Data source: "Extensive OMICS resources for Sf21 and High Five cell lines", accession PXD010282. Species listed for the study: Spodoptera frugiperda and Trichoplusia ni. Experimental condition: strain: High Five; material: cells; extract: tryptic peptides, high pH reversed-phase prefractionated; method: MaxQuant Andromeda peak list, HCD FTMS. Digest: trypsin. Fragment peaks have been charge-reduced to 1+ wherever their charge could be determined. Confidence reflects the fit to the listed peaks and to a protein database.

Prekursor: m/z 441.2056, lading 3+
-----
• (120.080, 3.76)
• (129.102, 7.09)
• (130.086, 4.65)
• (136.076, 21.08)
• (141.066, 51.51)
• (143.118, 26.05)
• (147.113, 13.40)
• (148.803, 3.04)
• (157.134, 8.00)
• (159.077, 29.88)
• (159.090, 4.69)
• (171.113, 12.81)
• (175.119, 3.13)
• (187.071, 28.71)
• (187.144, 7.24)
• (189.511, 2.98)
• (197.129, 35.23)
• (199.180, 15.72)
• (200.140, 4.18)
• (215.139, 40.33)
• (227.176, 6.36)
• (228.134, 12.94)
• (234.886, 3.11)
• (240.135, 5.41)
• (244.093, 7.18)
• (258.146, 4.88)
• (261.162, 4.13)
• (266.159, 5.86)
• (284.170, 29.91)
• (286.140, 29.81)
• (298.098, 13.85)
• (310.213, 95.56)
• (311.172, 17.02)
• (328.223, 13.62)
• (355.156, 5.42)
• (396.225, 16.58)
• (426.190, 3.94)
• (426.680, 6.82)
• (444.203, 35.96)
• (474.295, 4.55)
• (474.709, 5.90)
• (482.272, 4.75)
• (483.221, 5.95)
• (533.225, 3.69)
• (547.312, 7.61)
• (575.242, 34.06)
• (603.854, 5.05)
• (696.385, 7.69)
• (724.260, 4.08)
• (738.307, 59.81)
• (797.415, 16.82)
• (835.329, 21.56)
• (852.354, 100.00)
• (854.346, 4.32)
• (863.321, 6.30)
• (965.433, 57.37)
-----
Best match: ADGLLNYMC(+57.02)HK
Certainty: almost certain, 99%
Precursor error: -0.4 ppm
Intensity explained: 61%
Bond coverage: 9 of 10
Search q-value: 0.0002
Observed mass: 1320.595 Da
Stretches of unproven order: A1-D2
Fragment assignments: 129.102 (y1-H2O), 130.086 (y1-NH3), 136.076 (imm Y), 143.118 (GL-CO internal), 147.113 (y1), 159.077 (a2), 171.113 (GL internal), 187.071 (b2), 199.180 (LL-CO internal), 200.140 (LN-CO internal), 227.176 (LL internal), 228.134 (LN internal), 244.093 (b3), 266.159 (y2-H2O), 284.170 (y2), 286.140 (DGL internal), 298.098 (C(+57.02)H internal), 426.190 (y3-H2O), 426.680 (y6++), 444.203 (y3), 474.709 (y7-NH3++), 483.221 (y7++), 575.242 (y4), 738.307 (y5), 835.329 (y6-NH3), 852.354 (y6), 965.433 (y7)